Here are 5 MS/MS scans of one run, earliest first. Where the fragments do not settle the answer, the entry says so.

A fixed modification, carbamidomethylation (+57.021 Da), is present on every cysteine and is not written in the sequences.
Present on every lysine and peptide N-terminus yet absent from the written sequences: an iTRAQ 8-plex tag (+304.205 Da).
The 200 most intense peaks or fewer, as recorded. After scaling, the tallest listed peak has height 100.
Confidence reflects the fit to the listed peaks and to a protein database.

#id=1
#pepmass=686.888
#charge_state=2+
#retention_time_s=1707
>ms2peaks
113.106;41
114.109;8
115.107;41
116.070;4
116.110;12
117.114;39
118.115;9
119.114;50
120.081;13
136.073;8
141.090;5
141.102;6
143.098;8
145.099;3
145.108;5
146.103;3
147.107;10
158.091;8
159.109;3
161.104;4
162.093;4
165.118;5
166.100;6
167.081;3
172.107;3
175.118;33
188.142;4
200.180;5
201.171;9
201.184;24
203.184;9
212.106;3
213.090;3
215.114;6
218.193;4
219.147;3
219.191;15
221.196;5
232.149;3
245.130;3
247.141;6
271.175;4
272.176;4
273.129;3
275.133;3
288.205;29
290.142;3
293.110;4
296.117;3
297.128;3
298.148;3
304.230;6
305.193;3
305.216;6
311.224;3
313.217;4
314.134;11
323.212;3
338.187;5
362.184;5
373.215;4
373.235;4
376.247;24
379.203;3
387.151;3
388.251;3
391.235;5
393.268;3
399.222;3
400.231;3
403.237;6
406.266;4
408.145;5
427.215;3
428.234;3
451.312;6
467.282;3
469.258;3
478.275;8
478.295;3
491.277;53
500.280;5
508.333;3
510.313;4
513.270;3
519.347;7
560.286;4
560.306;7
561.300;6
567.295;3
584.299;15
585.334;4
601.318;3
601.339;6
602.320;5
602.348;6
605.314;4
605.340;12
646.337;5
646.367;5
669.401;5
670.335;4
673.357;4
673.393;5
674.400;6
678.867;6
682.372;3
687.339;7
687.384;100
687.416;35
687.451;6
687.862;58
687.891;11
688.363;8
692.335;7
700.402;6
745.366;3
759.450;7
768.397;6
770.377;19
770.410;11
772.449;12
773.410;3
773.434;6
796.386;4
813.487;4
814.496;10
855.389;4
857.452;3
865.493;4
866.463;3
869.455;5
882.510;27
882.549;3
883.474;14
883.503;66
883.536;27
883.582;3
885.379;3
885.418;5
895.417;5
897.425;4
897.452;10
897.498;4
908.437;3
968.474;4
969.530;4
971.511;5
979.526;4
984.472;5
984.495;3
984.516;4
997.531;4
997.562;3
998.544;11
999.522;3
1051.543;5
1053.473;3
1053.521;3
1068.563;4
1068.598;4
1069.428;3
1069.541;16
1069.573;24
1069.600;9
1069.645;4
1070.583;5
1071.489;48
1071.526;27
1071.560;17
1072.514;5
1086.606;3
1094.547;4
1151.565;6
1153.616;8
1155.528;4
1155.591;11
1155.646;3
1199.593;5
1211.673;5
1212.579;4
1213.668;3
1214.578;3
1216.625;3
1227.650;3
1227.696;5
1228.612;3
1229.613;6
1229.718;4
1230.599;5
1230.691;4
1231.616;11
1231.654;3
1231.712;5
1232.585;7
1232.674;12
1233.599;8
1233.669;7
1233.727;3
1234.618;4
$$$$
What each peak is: no assignments
Possible peptides: unassigned

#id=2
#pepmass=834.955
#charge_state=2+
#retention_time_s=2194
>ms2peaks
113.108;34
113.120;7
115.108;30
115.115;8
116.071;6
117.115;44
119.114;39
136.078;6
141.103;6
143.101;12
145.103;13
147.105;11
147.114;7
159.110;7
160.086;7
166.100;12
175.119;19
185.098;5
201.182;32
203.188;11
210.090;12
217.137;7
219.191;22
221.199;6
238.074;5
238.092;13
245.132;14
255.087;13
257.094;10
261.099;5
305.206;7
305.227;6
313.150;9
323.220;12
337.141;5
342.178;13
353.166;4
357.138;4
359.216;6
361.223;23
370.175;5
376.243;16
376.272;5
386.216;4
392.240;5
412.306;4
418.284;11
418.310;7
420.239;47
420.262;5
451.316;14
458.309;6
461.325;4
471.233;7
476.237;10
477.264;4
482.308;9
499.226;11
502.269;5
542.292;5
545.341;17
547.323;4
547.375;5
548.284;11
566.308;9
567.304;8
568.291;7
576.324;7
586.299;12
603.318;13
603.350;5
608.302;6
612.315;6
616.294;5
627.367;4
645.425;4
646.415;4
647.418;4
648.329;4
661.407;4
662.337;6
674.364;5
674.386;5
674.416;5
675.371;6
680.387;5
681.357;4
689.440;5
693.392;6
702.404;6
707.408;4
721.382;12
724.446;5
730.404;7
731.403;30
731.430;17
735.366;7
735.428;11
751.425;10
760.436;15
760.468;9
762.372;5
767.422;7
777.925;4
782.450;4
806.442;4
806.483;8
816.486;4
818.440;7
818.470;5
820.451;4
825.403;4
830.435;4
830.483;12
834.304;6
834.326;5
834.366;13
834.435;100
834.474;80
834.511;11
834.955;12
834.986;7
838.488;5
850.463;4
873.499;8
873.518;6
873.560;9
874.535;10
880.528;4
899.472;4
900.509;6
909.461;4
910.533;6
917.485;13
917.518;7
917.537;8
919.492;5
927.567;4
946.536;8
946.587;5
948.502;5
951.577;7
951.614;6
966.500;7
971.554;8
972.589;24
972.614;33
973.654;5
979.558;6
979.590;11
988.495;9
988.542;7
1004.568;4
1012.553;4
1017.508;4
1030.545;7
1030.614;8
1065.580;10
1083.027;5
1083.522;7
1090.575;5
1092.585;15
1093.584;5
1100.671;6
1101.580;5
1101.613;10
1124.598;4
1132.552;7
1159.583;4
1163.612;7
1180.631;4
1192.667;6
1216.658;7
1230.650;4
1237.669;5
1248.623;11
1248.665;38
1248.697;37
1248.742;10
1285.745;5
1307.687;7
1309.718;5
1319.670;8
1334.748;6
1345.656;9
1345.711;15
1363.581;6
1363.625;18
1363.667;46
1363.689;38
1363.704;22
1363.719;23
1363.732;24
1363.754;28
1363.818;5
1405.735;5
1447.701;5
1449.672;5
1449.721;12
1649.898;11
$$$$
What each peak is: no assignments
Possible peptides: unidentified

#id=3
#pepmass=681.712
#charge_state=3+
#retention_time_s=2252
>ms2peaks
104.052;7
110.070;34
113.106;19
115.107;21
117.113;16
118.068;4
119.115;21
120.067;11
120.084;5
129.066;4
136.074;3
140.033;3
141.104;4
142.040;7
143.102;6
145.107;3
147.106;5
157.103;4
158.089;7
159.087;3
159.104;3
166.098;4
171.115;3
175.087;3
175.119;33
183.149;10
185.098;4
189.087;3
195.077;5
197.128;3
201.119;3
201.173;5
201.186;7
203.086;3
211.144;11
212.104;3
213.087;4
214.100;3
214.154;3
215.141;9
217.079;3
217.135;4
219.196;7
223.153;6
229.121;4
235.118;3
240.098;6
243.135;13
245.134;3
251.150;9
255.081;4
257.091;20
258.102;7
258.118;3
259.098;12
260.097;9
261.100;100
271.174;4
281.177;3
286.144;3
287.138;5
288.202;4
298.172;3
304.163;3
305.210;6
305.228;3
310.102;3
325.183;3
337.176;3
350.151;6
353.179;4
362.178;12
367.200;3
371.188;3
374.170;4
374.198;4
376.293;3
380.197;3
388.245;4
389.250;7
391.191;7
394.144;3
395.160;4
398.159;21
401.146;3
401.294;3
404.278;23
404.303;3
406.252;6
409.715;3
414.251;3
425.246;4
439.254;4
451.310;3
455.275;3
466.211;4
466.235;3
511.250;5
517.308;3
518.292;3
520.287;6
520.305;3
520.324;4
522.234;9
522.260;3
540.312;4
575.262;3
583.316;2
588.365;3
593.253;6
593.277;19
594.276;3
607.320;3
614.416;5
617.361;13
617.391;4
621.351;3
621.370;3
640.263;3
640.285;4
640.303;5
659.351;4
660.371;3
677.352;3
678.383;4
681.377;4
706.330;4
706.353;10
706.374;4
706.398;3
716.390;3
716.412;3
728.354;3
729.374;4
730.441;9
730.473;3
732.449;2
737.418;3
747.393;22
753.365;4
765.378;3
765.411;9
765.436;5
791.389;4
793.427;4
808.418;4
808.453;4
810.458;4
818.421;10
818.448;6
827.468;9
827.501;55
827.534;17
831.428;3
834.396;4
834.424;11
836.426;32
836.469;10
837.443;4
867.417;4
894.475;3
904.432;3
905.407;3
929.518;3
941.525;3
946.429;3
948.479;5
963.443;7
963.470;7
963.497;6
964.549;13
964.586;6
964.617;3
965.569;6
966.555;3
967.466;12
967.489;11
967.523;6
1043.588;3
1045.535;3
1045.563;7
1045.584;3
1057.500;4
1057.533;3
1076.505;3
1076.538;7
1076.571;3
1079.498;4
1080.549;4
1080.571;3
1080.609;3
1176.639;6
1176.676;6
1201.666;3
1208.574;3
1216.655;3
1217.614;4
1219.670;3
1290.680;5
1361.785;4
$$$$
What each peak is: no assignments
Possible peptides: unknown

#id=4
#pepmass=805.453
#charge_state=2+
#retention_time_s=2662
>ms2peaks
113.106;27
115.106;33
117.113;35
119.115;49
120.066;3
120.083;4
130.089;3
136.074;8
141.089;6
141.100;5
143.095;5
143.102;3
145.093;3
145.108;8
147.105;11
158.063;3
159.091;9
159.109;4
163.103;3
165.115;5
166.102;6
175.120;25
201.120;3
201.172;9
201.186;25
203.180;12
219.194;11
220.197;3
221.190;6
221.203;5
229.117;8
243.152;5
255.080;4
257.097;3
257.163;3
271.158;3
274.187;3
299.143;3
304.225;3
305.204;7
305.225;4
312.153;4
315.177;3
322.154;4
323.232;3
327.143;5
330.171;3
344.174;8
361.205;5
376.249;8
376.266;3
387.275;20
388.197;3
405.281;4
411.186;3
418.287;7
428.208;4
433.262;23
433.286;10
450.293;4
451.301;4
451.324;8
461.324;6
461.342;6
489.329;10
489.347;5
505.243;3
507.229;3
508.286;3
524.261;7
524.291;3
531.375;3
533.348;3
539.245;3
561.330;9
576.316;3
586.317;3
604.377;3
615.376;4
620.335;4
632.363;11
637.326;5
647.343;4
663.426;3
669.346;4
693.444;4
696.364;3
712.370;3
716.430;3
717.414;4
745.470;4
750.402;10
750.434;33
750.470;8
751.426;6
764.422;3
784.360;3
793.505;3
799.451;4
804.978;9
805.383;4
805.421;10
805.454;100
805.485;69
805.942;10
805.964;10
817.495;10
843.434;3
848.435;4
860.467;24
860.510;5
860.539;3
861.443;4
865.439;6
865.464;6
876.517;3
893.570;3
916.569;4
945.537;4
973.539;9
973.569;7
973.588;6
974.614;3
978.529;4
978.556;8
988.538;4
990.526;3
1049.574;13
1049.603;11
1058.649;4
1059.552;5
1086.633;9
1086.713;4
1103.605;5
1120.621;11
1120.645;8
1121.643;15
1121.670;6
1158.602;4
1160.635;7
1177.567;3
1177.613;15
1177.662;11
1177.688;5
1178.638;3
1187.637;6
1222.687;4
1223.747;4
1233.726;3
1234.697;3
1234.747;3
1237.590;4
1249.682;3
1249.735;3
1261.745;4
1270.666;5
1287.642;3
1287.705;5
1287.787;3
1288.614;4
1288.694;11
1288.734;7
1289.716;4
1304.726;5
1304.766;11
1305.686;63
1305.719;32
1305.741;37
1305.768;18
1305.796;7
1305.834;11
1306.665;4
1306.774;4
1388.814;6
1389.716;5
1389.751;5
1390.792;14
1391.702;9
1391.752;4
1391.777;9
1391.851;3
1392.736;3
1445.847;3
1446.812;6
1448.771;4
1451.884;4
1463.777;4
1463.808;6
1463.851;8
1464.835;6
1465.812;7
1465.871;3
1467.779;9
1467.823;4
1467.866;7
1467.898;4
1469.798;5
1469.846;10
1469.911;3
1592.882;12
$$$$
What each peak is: no assignments
Possible peptides: no confident match

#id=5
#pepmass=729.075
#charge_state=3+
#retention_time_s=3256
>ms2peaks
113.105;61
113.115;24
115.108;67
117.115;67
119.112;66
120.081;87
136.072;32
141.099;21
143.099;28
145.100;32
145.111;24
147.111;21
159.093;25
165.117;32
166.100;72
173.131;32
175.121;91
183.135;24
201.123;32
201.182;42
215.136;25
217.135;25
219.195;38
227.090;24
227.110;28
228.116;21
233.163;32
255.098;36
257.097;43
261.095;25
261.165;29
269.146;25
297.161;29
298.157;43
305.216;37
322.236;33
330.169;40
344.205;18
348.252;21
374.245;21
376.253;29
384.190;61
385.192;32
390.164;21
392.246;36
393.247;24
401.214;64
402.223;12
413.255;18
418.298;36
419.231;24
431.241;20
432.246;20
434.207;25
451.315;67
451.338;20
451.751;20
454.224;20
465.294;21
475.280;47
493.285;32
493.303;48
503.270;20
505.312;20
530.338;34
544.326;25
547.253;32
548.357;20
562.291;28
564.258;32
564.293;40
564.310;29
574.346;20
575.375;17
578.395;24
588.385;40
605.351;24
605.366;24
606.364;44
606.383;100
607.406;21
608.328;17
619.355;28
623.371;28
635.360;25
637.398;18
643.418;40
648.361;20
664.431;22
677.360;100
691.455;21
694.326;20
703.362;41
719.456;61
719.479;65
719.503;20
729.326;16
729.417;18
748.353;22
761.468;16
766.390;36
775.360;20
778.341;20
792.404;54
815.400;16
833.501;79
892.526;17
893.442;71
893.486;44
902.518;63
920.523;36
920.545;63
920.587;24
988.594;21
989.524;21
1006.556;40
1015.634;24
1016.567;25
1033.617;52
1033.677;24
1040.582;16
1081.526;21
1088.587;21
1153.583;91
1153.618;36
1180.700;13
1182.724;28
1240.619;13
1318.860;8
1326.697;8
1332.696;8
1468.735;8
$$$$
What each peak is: no assignments
Possible peptides: not identified

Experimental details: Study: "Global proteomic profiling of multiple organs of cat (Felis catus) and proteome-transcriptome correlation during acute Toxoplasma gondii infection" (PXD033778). The sample is from Felis catus. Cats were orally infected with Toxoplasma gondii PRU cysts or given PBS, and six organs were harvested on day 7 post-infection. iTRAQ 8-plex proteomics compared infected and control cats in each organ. The sample: time: 7 days post-infection. Peptides were generated by digestion with trypsin. MS/MS acquired on TripleTOF 5600.